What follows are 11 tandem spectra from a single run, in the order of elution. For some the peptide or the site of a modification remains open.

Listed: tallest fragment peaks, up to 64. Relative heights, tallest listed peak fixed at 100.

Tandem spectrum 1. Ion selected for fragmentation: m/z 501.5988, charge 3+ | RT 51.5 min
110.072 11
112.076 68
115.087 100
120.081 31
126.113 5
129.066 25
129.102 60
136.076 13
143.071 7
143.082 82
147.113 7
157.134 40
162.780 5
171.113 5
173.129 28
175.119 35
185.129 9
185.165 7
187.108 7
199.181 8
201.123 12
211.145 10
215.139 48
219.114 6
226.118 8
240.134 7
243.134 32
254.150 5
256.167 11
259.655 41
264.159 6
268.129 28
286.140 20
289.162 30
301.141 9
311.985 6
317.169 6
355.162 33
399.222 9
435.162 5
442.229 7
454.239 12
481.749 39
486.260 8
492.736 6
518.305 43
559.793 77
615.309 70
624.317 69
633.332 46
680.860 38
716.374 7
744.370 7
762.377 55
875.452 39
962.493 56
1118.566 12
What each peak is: {"115.09": "a2", "143.08": "b2", "157.13": "internal AL-CO", "173.13": "internal SL-CO", "175.12": "y1", "185.13": "internal AL", "201.12": "internal SL", "215.14": "internal LE-CO", "243.13": "internal LE", "256.17": "b3", "259.66": "y4++", "268.13": "internal EK(fo)-H2O", "286.14": "internal EK(fo)", "289.16": "y2", "317.17": "y5++", "399.22": "internal LEK(fo)", "454.24": "y11+++", "481.75": "y8++", "518.31": "y4", "559.79": "y9++", "624.32": "y10++", "633.33": "y5", "680.86": "y11++", "716.37": "y12++", "744.37": "y6-H2O", "762.38": "y6", "875.45": "y7", "962.49": "y8", "1118.57": "y9"}
Assignment: AALEK(fo)SLEDTKNR
Conf.: highly likely, 90%
Lower-ranked matches: none found
Chemical formula: C62H107N19O24
Theoretical neutral mass: 1501.7736 Da
Mass error: +0.6 ppm
Explained intensity: 70%
From protein: Keratin, type I cytoskeletal 9 (KRT9, P35527)
Neutral mass: 1501.775 Da
Order not shown by the fragments: T10-K11

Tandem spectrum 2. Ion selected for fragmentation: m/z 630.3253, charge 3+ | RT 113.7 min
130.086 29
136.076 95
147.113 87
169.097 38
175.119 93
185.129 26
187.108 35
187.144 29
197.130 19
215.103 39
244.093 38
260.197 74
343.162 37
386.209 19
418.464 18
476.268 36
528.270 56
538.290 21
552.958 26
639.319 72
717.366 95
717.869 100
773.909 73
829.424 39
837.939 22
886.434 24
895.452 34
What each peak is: {"130.09": "y1-NH3", "147.11": "y1", "187.11": "a2", "215.10": "b2", "244.09": "internal DQ", "260.20": "y2", "343.16": "b3", "476.27": "y4", "538.29": "y9++", "639.32": "y11++", "717.37": "y12++", "717.87": "y12++ iso1", "773.91": "y13++", "829.42": "y14-NH3++", "837.94": "y14++", "895.45": "y15++"}
Assignment: VDQLK(fo)SDQSRLDSELK
Conf.: highly likely, 90%
Lower-ranked matches: none found
Chemical formula: C78H133N23O31
Theoretical neutral mass: 1887.9538 Da
Mass error: +0.2 ppm
Explained intensity: 65%
From protein: Keratin, type II cytoskeletal 1 (KRT1, P04264)
Neutral mass: 1887.954 Da
Order not shown by the fragments: S6-D7, Q8-D12, S13-E14

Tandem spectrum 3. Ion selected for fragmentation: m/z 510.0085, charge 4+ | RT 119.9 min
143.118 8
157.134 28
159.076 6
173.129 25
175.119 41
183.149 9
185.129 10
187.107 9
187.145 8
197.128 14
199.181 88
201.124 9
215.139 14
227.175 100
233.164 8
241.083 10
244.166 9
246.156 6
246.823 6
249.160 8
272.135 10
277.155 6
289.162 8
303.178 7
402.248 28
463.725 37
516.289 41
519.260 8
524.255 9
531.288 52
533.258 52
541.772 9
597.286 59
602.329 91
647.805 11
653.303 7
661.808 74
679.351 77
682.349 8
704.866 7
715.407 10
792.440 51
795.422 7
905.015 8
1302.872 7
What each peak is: {"157.13": "internal IA-CO", "175.12": "y1", "185.13": "internal IA", "272.14": "y2-NH3", "289.16": "y2", "402.25": "y3", "524.26": "b9-H2O++", "531.29": "y4", "533.26": "b9++", "597.29": "b10++", "602.33": "y5", "661.81": "b11++", "715.41": "y6"}
Assignment: HGDDLRNTK(fo)QEIAEINR
Conf.: about even, 45%
Lower-ranked matches: (fo)-HGDDLRNTKQEIAEINR (less likely, 25%); HGDDLRNT(fo)KQEIAEINR (less likely, 10%)
Same sequence; the site is what is uncertain.
Neutral mass: 2036.005 Da

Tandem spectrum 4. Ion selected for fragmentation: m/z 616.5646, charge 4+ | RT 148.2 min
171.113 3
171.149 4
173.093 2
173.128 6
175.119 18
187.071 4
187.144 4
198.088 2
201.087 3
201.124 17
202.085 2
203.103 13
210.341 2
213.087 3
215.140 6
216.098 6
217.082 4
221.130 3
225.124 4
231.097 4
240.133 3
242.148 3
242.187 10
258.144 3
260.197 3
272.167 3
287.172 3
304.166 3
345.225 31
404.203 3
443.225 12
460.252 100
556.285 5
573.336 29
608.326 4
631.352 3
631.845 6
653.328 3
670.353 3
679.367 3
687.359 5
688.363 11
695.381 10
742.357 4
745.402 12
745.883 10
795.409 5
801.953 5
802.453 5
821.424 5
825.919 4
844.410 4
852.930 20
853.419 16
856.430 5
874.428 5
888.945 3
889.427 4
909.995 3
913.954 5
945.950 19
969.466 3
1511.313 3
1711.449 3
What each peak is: {"171.11": "internal GL", "175.12": "y1", "187.07": "internal DA", "242.19": "b2", "287.17": "y5++", "345.23": "y3", "443.23": "y4-NH3", "460.25": "y4", "573.34": "y5", "670.35": "y6-H2O", "688.36": "y6", "745.88": "b12++", "795.41": "b13++", "844.41": "b14-NH3++", "852.93": "b14++", "874.43": "y8", "945.95": "b16++"}
Assignment: IKFEM(ox)EQNLRQGVDADIN(deam)GLR
Conf.: almost certain, 99%
Lower-ranked matches: none found
Chemical formula: C104H171N31O36S
Theoretical neutral mass: 2462.2224 Da
Mass error: +2.8 ppm
Explained intensity: 56%
From protein: Keratin, type I cytoskeletal 9 (KRT9, P35527)
Neutral mass: 2462.229 Da
Order not shown by the fragments: I1-K2, F3-G12, G19-L20

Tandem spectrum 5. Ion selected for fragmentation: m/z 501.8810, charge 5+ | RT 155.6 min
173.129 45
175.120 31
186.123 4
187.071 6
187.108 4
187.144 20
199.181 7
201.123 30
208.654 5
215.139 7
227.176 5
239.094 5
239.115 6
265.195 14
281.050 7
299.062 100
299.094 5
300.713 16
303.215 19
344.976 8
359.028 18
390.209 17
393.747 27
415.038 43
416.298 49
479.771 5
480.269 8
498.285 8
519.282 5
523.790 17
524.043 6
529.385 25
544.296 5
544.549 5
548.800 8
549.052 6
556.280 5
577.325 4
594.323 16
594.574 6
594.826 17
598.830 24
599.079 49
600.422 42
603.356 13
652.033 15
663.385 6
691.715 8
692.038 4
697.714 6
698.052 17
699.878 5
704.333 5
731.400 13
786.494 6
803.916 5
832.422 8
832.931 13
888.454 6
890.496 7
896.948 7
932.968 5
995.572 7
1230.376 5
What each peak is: {"173.13": "a2", "175.12": "y1", "201.12": "b2", "208.65": "y3++", "265.20": "y4++", "300.71": "y5++", "303.22": "y2", "393.75": "y7++", "416.30": "y3", "479.77": "y9++", "498.29": "parent-H2O^5", "529.39": "y4", "600.42": "y5", "603.36": "b11++", "652.03": "y18+++", "697.71": "y19+++", "731.40": "y20+++", "786.49": "y7"}
Assignment: ISLTHSLTRVPINDGN(deam)GEAILKR
Conf.: highly likely, 95%
Lower-ranked matches: none found
Chemical formula: C108H185N33O35
Theoretical neutral mass: 2504.3711 Da
Mass error: -1.0 ppm
Explained intensity: 40%
From protein: Complement C3 (C3, Q2UVX4)
Neutral mass: 2504.369 Da
Order not shown by the fragments: I1-S2, S6-P11, I12-D14, G15-N16, G17-E18

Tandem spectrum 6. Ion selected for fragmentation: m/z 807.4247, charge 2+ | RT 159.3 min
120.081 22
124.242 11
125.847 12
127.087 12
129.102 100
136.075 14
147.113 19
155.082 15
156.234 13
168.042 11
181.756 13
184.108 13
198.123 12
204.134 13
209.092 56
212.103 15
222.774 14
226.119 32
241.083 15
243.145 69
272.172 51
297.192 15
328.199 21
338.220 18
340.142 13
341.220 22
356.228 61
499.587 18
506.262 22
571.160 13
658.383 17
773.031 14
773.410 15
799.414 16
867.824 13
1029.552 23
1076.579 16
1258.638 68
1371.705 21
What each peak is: {"129.10": "y1-H2O", "147.11": "y1", "226.12": "b2-NH3", "243.15": "b2", "328.20": "y3-H2O", "338.22": "b3-H2O", "356.23": "b3", "658.38": "y6", "1029.55": "y9", "1371.71": "y12"}
Assignment: NKLNDLEEALQQAK
Conf.: about even, 50%
Lower-ranked matches: NKLNDLE(me)DALQQAK (less likely, 30%)
Different peptides fit this precursor.
Neutral mass: 1612.835 Da

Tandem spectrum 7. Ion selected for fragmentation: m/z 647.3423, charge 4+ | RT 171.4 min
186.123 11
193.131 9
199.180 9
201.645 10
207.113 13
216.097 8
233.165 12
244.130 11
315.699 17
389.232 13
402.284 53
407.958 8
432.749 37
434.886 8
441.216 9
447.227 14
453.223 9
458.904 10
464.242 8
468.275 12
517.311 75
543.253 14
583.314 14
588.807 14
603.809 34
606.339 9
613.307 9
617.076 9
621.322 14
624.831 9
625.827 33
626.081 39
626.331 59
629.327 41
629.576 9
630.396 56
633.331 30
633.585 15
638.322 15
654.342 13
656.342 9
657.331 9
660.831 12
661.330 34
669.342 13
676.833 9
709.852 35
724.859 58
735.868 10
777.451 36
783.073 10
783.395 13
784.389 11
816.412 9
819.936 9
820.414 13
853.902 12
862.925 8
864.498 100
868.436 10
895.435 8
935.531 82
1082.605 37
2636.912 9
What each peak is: {"315.70": "y6++", "432.75": "y8++", "468.28": "y9++", "517.31": "y5", "630.40": "y6", "864.50": "y8", "935.53": "y9"}
Assignment: LTQLRYEKGDSFPDAAYLAALSR as its M+1 isotope
Conf.: about even, 60%
Lower-ranked matches: none found
Neutral mass: 2585.340 Da (M+1 peak)

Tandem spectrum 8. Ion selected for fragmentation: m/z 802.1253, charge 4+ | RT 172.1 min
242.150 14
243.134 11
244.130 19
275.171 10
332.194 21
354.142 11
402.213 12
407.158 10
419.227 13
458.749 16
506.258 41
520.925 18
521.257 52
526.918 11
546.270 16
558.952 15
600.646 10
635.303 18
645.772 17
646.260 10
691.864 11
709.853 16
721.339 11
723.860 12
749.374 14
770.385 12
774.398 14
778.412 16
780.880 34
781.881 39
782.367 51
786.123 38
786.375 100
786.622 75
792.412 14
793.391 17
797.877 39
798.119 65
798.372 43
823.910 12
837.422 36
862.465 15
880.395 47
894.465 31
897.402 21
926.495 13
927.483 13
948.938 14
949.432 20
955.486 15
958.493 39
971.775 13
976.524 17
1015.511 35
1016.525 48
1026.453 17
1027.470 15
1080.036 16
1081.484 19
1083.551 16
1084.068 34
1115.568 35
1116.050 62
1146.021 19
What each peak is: {"275.17": "y3", "332.19": "y4", "402.21": "b6++", "419.23": "y5", "458.75": "b7++", "506.26": "y6", "520.93": "b12+++", "546.27": "b4", "635.30": "y7", "645.77": "y13++", "723.86": "b11++", "780.88": "b12++", "782.37": "y8", "786.12": "parent-CH4SO++++", "786.38": "b6-NH3", "797.88": "parent-NH3++++", "837.42": "b13++", "880.40": "y17++", "897.40": "y9", "948.94": "y18++", "949.43": "y18++ iso1", "958.49": "b15++", "1015.51": "b17++"}
Assignment: M(ox)RLEKEIETYHNLLEGGQEDFESSGAGK with a sodium ion in place of a proton (+21.982 Da) (unlocalised)
Conf.: highly likely, 90%
Lower-ranked matches: none found
From protein: Keratin, type I cytoskeletal 9 (KRT9, P35527)
Neutral mass: 3204.472 Da

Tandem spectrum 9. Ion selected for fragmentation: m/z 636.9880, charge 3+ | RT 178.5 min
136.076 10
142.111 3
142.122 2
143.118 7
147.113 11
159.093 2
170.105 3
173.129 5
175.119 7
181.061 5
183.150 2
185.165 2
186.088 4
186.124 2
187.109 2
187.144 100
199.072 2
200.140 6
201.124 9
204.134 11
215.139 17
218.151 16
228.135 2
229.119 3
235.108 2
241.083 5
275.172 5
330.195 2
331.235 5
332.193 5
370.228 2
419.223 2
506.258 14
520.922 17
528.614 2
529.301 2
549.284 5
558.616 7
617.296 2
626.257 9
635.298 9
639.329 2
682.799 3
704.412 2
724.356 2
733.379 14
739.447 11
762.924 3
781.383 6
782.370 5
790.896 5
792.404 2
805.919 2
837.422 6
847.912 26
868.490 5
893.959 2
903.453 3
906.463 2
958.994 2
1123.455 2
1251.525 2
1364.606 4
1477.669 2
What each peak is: {"136.08": "immonium Y", "147.11": "y1", "187.14": "a2", "200.14": "y2-H2O", "201.12": "y2-NH3", "215.14": "b2", "218.15": "y2", "228.14": "internal LN", "331.24": "y3", "733.38": "y11++", "782.37": "y12-NH3++", "790.90": "y12++", "847.91": "y13++"}
Assignment: TLNDM(cam)RQEYEQLIAK
Conf.: less likely, 20%
Lower-ranked matches: TLNDMRQE(cam)YEQLIAK (less likely, 10%); TLNDMRQEYE(cam)QLIAK (less likely, 10%)
Same sequence; the site is what is uncertain.
Neutral mass: 1907.942 Da

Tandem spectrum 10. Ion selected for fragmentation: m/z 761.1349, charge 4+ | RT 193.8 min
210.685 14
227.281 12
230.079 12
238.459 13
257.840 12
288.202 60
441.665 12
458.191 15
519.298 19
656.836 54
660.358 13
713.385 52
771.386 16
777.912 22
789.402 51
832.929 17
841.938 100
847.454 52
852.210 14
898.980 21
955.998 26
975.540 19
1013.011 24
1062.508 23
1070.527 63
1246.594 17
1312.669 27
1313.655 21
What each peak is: {"230.08": "internal DN", "288.20": "y2", "458.19": "internal IDNN(deam)", "656.84": "y11++", "660.36": "b6", "713.39": "y12++", "771.39": "b7-H2O", "789.40": "b7", "832.93": "y14-H2O++", "841.94": "y14++", "847.45": "y7", "956.00": "y16++", "975.54": "y8", "1013.01": "y17++", "1070.53": "y18++", "1246.59": "b11", "1312.67": "y11"}
Assignment: SKELTTEIDNN(deam)IEQISSYKSEITELR
Conf.: about even, 60%
Lower-ranked matches: SKELTTEIDN(deam)NIEQISSYKSEITELR (less likely, 25%); SKELTTEIDNNIEQ(deam)ISSYKSEITELR (less likely, 5%)
Same sequence; the site is what is uncertain.
From protein: Keratin, type I cytoskeletal 10 (KRT10, P13645)
Neutral mass: 3040.510 Da

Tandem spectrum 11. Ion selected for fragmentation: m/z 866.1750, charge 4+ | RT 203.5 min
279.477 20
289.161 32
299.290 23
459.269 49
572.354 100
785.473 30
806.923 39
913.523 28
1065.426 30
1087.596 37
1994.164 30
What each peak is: {"289.16": "y3", "459.27": "y5", "572.35": "y6", "785.47": "y8", "806.92": "b13++", "913.52": "y10", "1087.60": "y12"}
Assignment: LEKEIETYHNLLEGGQEDFESSGAGK(fo)IGLGGR
Conf.: about even, 40%
Lower-ranked matches: none found
Neutral mass: 3460.671 Da

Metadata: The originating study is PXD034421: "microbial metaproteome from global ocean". The sample is from Escherichia coli. Sample conditions: material: seawater plankton. Digestion: trypsin. Data were collected on Q Exactive.